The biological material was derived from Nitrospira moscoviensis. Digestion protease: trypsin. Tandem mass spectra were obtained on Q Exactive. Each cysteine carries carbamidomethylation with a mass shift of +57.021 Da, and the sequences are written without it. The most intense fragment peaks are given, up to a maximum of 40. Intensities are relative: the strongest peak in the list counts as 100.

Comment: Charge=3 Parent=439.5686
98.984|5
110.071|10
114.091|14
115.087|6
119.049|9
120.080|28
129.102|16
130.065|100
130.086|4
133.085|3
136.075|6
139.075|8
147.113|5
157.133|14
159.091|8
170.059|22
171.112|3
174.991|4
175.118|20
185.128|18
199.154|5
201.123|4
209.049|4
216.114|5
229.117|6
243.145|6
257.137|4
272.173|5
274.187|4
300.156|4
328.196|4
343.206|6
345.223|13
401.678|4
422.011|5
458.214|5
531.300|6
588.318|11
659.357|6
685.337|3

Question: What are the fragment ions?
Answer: y_1 175.118, y_2 274.187, y_3 345.223, y_4 531.300, y_5 588.318, y_6 659.357, b_2 185.128, y_3-NH3 328.196, a_2 157.133, int ALD 300.156, W immonium 159.091

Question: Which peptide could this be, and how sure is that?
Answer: LALDSSAAGWAVR
Estimated probability: 99%